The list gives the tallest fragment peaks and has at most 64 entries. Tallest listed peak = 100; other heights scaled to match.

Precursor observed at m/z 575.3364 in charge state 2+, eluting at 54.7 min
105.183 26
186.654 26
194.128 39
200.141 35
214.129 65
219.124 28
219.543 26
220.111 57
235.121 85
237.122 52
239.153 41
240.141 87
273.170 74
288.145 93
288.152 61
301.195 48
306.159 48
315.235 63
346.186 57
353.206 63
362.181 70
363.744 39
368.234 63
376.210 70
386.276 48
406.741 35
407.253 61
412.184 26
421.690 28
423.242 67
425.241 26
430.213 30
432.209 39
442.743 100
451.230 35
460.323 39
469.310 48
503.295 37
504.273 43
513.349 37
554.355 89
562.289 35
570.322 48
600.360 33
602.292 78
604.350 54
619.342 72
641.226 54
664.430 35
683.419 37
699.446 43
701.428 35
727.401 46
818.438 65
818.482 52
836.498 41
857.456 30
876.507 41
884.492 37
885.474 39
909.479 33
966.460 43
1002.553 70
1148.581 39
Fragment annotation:
| m/z | ion |
|---|---|
| 699.446 | y7 |
| 836.498 | y8 +H |
| 451.230 | b4 |
| 818.438 | b8 |
| 513.349 | y5-H2O |
| 818.482 | y8-H2O |
Potential peptides:
1) DVVHPAAKTLV, fairly high
Modifications: none
Formula: C52H88N14O15
Matched intensity: 9%
Backbone bonds with an ion: 3 of 10
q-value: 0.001
Order taken from the database: D1-V3, P5-K8, T9-V11

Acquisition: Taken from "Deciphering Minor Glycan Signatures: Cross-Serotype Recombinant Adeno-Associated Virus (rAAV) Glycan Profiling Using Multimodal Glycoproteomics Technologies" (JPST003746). Sample details: organism: adeno-associated virus (recombinant vector); strain: AAV serotype 5; material: purified recombinant AAV vector preparation. The peptides result from digestion with Asp-N. Note that the instrument was timsTOF fleX MALDI-2.